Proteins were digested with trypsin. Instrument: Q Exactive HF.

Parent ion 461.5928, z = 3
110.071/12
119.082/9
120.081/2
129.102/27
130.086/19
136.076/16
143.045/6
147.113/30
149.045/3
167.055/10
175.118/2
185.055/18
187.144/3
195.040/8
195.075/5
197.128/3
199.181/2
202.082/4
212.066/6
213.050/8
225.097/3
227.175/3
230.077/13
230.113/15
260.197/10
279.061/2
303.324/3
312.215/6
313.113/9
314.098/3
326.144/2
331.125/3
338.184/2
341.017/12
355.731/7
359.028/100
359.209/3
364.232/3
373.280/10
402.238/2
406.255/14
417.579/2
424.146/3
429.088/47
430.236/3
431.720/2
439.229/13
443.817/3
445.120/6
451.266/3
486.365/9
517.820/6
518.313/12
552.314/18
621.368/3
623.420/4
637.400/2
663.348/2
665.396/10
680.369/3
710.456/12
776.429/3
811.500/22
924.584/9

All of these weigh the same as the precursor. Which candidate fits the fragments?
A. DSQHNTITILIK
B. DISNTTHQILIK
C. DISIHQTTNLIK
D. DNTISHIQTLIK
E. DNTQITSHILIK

DNTQITSHILIK, candidate E. b and y ions that find a matching peak: 6 for A, 5 for B, 4 for C, 6 for D and 14 for E.

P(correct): 99%
Marked peaks: 147.113 = y1; 260.197 = y2; 373.280 = y3; 187.144 = y3(2+); 486.365 = y4; 623.420 = y5; 312.215 = y5(2+); 710.456 = y6; 355.731 = y6(2+); 811.500 = y7; 406.255 = y7(2+); 924.584 = y8; 230.077 = b2; 331.125 = b3; 129.102 = y1-18; 130.086 = y1-17; 517.820 = y9-18(2+); 518.313 = y9-17(2+); 212.066 = b2-18; 213.050 = b2-17; 313.113 = b3-18; 314.098 = b3-17; 202.082 = a2; 326.144 = TSH internal; 338.184 = SHI internal; 364.232 = HIL internal; 439.229 = ITSH internal; 451.266 = SHIL internal; 110.071 = H immonium